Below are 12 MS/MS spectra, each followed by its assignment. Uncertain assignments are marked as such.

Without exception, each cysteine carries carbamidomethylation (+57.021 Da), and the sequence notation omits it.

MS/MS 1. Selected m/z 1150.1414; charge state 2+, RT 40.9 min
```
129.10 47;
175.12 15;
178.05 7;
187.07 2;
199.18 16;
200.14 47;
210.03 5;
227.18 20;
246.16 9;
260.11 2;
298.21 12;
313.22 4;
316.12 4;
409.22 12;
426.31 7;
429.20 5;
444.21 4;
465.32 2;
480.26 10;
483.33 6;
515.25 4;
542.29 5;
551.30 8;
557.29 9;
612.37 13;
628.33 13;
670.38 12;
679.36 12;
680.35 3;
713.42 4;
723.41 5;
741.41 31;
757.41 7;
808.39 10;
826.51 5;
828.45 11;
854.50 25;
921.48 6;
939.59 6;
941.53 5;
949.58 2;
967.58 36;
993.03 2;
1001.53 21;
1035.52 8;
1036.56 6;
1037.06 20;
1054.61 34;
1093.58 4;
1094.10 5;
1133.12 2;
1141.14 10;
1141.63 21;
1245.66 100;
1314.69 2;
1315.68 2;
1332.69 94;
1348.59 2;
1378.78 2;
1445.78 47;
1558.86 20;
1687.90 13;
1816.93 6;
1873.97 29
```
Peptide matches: {"IIAKGEELLSPLNLEQAAYAR": "99%"}
Monoisotopic mass: 2298.2583 Da | Mass error: +4.3 ppm | Intensity explained: 81%
Interpreted peaks:
y1: 175.12
y2: 246.16
y3: 409.22
y4: 480.26
y5: 551.30
y6: 679.36
y7: 808.39
y8: 921.48
y9: 1035.52
y11: 1245.66
y12: 1332.69
y13: 1445.78
y14: 1558.86
y15: 1687.90
y17: 1873.97
y18++: 1001.53
y19++: 1037.06
b2: 227.18
b3: 298.21
b4: 426.31
b5: 483.33
b6: 612.37
b7: 741.41
b8: 854.50
b9: 967.58
b10: 1054.61
b5-H2O: 465.32
b7-H2O: 723.41
b9-H2O: 949.58
a2: 199.18
a7: 713.42
a8: 826.51
a9: 939.59
precursor-H2O++: 1141.14
precursor-NH3++: 1141.63
internal GE: 187.07
internal AK: 200.14
internal IAK: 313.22
internal GEEL: 429.20

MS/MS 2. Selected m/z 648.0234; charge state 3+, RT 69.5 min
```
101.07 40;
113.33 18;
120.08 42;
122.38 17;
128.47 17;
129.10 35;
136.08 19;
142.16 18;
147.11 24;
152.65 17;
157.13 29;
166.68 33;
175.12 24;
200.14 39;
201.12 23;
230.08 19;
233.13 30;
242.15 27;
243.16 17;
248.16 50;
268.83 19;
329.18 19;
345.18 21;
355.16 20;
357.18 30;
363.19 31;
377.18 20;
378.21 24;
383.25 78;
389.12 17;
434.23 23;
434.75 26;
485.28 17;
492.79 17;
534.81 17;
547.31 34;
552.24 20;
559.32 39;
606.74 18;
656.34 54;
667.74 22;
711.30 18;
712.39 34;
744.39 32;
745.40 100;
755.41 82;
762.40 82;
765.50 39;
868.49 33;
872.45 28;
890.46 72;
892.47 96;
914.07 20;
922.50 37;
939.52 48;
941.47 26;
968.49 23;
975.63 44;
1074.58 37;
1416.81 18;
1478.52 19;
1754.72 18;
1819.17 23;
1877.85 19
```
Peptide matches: {"[Carbamyl]-NLEKQVLALQSQLADTK": "99%"}
Monoisotopic mass: 1941.0531 Da | Mass error: -2.4 ppm | Intensity explained: 40%
Interpreted peaks:
y1: 147.11
y2: 248.16
y3: 363.19
y4: 434.23
y5: 547.31
y7: 762.40
y8: 890.46
y10: 1074.58
b5: 656.34
b6: 755.41
b6++: 378.21
b7: 868.49
b7++: 434.75
b8: 939.52
y1-H2O: 129.10
y3-H2O: 345.18
y6-H2O++: 329.18
y7-H2O: 744.39
y8-H2O: 872.45
b8-NH3: 922.50
immonium Q: 101.07

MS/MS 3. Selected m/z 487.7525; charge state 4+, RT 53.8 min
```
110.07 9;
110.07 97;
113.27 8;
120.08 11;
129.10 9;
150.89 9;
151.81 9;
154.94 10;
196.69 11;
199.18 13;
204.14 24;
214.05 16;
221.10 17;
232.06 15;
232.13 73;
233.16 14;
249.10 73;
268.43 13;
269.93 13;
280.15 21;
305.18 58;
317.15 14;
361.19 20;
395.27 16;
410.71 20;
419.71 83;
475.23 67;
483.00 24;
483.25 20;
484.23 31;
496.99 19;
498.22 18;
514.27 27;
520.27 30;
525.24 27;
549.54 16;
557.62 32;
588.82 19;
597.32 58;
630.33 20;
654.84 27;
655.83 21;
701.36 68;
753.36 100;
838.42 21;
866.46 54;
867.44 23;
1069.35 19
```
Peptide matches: {"FIQ[Deamidated]HLDLIEHASTHTGK": "75%", "FIQHLDLIEHASTHTGK picked at isotope +1": "15%"}
A deamidated peptide is hard to tell from a heavier isotope of the unmodified one.
Interpreted peaks, taking the likeliest candidate:
y2: 204.14
y3: 305.18
y6: 630.33
y7: 701.36
y8: 838.42
y8++: 419.71
y8+++: 280.15
y9++: 484.23
y11++: 597.32
y12++: 654.84
y14+++: 520.27
y1-H2O: 129.10
y8-H2O++: 410.71
y9-H2O++: 475.23
a2: 233.16
precursor-H2O++++: 483.25
immonium H: 110.07
immonium F: 120.08

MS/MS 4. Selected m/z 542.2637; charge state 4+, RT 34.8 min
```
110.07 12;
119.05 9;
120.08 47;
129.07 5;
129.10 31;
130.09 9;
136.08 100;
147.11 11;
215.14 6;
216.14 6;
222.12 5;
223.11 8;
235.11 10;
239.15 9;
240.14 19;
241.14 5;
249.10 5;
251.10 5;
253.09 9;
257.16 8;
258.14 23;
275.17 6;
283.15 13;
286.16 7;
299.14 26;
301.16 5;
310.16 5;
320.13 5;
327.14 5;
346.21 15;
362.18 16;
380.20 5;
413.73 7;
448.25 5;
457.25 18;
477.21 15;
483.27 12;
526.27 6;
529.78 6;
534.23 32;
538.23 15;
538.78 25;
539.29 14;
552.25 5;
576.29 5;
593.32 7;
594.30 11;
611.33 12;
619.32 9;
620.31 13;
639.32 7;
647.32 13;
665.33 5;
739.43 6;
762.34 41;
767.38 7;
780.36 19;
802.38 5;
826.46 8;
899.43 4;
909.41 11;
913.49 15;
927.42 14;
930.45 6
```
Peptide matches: {"EIHDGLDFYYSSKQHAQK": "99%"}
Monoisotopic mass: 2165.0178 Da | Mass error: +3.6 ppm | Intensity explained: 77%
Interpreted peaks:
y1: 147.11
y2: 275.17
y3: 346.21
y4: 483.27
y5: 611.33
y7: 826.46
y7++: 413.73
y8: 913.49
y8++: 457.25
y9++: 538.78
y10++: 620.31
b3: 380.20
b5: 552.25
b6: 665.33
b7: 780.36
b8: 927.42
y1-H2O: 129.10
y1-NH3: 130.09
y2-H2O: 257.16
y2-NH3: 258.14
y5-NH3: 594.30
y8-H2O++: 448.25
y9-H2O++: 529.78
b3-H2O: 362.18
b4-H2O: 477.21
b5-H2O: 534.23
b6-H2O: 647.32
b7-H2O: 762.34
b8-H2O: 909.41
a2: 215.14
a8: 899.43
internal SK: 216.14
internal YS-CO: 223.11
internal YS: 251.10
internal HD: 253.09
internal YY-CO: 299.14
internal YY: 327.14
immonium H: 110.07
immonium F: 120.08
immonium Y: 136.08

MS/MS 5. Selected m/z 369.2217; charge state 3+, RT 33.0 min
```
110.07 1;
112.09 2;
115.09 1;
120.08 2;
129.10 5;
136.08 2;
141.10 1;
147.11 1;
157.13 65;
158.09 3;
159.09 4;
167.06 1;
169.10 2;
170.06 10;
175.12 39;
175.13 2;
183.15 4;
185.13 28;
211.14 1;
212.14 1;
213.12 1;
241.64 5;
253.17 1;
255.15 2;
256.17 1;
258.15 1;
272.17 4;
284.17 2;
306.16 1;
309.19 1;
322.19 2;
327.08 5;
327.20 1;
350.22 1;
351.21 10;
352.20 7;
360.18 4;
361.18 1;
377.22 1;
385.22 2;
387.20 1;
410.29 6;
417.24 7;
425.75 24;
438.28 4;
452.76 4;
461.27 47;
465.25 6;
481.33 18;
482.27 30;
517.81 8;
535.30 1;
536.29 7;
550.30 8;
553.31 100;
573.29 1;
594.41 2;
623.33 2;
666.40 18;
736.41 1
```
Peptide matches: {"ALAPLRDPPR": "99%"}
Monoisotopic mass: 1104.6404 Da | Mass error: +2.6 ppm | Intensity explained: 57%
Interpreted peaks:
y1: 175.12
y2: 272.17
y6++: 377.22
y7++: 425.75
y7+++: 284.17
y8++: 461.27
y9++: 517.81
b2: 185.13
b3: 256.17
y1-NH3: 158.09
y2-NH3: 255.15
y3-H2O: 351.21
y3-NH3: 352.20
y5-NH3: 623.33
y6-NH3: 736.41
y7-NH3++: 417.24
y8-NH3++: 452.76
a2: 157.13
internal AP-CO: 141.10
internal AP: 169.10
internal PL-CO: 183.15
internal PL: 211.14
internal LRD: 385.22
internal APLR: 438.28
internal PLRD: 482.27
immonium R-NH3: 112.09

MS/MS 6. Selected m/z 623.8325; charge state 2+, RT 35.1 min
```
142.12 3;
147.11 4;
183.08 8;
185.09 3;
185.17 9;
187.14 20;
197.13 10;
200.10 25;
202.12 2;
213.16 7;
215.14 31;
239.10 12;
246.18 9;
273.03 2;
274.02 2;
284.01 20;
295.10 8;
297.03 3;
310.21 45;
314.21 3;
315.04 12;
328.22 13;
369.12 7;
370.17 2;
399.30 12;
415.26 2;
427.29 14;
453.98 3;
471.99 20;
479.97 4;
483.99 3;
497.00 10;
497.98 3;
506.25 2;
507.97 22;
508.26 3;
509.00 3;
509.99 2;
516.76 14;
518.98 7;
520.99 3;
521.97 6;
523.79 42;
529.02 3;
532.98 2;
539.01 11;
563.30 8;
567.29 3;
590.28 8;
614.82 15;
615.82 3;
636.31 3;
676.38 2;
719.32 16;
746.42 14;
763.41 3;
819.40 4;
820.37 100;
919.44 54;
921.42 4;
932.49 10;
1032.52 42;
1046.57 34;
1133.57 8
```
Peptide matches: {"LTLVTENN[Deamidated]DVK": "50%", "LTLVTEN[Deamidated]NDVK": "45%"}
The site of the modification is ambiguous.
Interpreted peaks, taking the likeliest candidate:
y1: 147.11
y2: 246.18
y5: 590.28
y6: 719.32
y7: 820.37
y8: 919.44
y9: 1032.52
y9++: 516.76
y10: 1133.57
y10++: 567.29
b2: 215.14
b3: 328.22
b4: 427.29
b2-H2O: 197.13
b3-H2O: 310.21
a2: 187.14
a4: 399.30
precursor-H2O++: 614.82
internal LV-CO: 185.17
internal LV: 213.16
internal TLV: 314.21
internal TLVT: 415.26

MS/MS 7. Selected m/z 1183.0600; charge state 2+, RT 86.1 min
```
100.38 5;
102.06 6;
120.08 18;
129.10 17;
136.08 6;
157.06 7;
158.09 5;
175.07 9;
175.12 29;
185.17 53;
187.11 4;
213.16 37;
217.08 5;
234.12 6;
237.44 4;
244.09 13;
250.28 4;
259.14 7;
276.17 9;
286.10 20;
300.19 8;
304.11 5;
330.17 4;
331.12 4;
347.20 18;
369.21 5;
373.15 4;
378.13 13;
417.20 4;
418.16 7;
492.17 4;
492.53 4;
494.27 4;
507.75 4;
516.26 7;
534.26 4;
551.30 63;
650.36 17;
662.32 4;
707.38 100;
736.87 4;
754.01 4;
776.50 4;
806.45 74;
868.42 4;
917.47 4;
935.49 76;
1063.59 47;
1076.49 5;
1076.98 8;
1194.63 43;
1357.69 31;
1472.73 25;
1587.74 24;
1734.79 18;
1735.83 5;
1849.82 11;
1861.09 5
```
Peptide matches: {"LVSSENFDDYMKEVGVGFATR picked at isotope +1": "60%", "LVSSEN[Deamidated]FDDYMKEVGVGFATR": "30%"}
A deamidated peptide is hard to tell from a heavier isotope of the unmodified one.
Interpreted peaks, taking the likeliest candidate:
y1: 175.12
y2: 276.17
y3: 347.20
y4: 494.27
y5: 551.30
y6: 650.36
y7: 707.38
y8: 806.45
y9: 935.49
y10: 1063.59
y11: 1194.63
y12: 1357.69
y13: 1472.73
y13++: 736.87
y14: 1587.74
y19++: 1076.49
b2: 213.16
b3: 300.19
b5: 516.26
y1-NH3: 158.09
y2-NH3: 259.14
y3-NH3: 330.17
y5-NH3: 534.26
y9-H2O: 917.47
b4-H2O: 369.21
a2: 185.17
internal SS-H2O: 157.06
internal SS: 175.07
internal VS: 187.11
internal SE: 217.08
internal EN: 244.09
internal SSE-H2O: 286.10
internal SSE: 304.11
internal SEN: 331.12
internal FDD: 378.13
internal SSEN: 418.16
internal NFDD: 492.17
immonium E: 102.06
immonium F: 120.08
immonium Y: 136.08

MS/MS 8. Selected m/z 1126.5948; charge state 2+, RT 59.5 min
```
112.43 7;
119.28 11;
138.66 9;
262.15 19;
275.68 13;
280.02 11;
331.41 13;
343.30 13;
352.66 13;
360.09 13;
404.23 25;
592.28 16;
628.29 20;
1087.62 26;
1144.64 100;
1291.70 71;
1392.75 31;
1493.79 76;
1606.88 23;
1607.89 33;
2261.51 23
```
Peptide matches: {"TDSQTLLTTFGSLEQLIAASR": "90%"}
Monoisotopic mass: 2251.1696 Da | Mass error: +2.4 ppm | Intensity explained: 75%
Interpreted peaks:
y2: 262.15
y4: 404.23
y10: 1087.62
y11: 1144.64
y12: 1291.70
y13: 1392.75
y14: 1493.79
y15: 1606.88
b6-H2O: 628.29
y15 M+1: 1607.89

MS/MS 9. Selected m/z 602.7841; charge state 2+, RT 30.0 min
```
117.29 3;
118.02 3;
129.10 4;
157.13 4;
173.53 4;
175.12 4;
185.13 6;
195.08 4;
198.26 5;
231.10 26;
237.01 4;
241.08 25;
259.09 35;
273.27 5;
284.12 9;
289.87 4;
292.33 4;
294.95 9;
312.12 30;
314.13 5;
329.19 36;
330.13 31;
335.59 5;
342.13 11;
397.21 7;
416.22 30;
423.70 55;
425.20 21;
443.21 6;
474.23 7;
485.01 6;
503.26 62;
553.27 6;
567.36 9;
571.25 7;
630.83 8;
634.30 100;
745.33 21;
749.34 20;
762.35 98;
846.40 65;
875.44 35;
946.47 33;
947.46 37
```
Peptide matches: {"EEALQMSSPGR": "99%"}
Monoisotopic mass: 1203.5554 Da | Mass error: -1.4 ppm | Intensity explained: 66%
Interpreted peaks:
y1: 175.12
y3: 329.19
y4: 416.22
y5: 503.26
y6: 634.30
y7: 762.35
y8: 875.44
y9: 946.47
b2: 259.09
b3: 330.13
b4: 443.21
y7-NH3: 745.33
b2-H2O: 241.08
b3-H2O: 312.12
b4-H2O: 425.20
a2: 231.10
internal AL-CO: 157.13
internal AL: 185.13

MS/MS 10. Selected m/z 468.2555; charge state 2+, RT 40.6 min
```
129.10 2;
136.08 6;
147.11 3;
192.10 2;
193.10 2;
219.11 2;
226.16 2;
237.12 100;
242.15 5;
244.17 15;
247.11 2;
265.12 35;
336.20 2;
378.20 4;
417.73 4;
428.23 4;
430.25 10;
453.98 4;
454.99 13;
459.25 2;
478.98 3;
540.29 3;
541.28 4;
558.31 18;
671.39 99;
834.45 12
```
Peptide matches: {"TYLQWPK": "99%"}
Monoisotopic mass: 934.4913 Da | Mass error: +5.5 ppm | Intensity explained: 93%
Interpreted peaks:
y1: 147.11
y2: 244.17
y3: 430.25
y4: 558.31
y5: 671.39
y5++: 336.20
y6: 834.45
y6++: 417.73
b2: 265.12
b3: 378.20
y1-H2O: 129.10
y2-H2O: 226.16
y4-H2O: 540.29
y4-NH3: 541.28
b2-H2O: 247.11
a2: 237.12
precursor-H2O++: 459.25
internal LQ: 242.15
internal LQW: 428.23
immonium Y: 136.08

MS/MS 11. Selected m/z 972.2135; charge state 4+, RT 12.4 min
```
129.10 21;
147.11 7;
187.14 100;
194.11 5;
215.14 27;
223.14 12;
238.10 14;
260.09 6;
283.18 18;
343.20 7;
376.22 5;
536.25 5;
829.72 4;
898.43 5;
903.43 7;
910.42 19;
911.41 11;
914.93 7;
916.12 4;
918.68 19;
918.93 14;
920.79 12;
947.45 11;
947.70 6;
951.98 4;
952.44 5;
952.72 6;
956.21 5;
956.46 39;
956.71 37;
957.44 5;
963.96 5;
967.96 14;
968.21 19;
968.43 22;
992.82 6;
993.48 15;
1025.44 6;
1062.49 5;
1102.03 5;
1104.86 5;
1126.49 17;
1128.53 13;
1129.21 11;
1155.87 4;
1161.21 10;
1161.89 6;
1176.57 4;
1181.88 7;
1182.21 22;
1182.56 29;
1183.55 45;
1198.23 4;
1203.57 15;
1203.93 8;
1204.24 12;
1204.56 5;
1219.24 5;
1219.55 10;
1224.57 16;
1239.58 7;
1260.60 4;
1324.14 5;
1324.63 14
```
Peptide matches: {"TLQCANIQLRSDEECRQVYPGKITDNM[Oxidation]LCAGTK": "90%"}
Monoisotopic mass: 3884.8278 Da | Mass error: -0.7 ppm | Intensity explained: 56%
Interpreted peaks:
y1: 147.11
y4: 376.22
y5: 536.25
y8: 910.42
y9: 1025.44
y10: 1126.49
y11: 1239.58
y17++: 956.46
y28+++: 1104.86
y29+++: 1128.53
y30+++: 1181.88
y31+++: 1224.57
y31++++: 918.68
b2: 215.14
b3: 343.20
b22++: 1324.14
b23+++: 920.79
b25+++: 992.82
y1-H2O: 129.10
y17-H2O++: 947.45
a2: 187.14
precursor-CH4SO++++: 956.21
precursor-NH3++++: 967.96
internal PGK: 283.18
y31++++ M+1: 918.93
precursor-NH3++++ M+1: 968.21
y30+++ M+1: 1182.21
b22++ M+1: 1324.63

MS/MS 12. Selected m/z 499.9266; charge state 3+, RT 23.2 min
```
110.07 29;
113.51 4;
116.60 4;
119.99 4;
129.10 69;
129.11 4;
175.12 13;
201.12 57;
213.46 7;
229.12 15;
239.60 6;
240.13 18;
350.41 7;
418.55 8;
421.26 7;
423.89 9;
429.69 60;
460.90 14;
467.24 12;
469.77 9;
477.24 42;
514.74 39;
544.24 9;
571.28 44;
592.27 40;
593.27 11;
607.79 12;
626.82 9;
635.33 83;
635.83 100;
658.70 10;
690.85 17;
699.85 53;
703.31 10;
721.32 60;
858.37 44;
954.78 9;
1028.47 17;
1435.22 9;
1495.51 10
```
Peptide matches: {"N[Deamidated]LKLGIHEDSTNR": "99%"}
Monoisotopic mass: 1496.7583 Da | Mass error: -0.2 ppm | Intensity explained: 69%
Interpreted peaks:
y1: 175.12
y4: 477.24
y5: 592.27
y6: 721.32
y7: 858.37
y7++: 429.69
y9: 1028.47
y9++: 514.74
y10++: 571.28
y11++: 635.33
y11+++: 423.89
b2: 229.12
y6-H2O: 703.31
y11-NH3++: 626.82
a2: 201.12
internal LGIH: 421.26
immonium H: 110.07
y11++ M+1: 635.83

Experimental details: Sample species: Homo sapiens. Protease: trypsin. MS2 fragmentation method: HCD.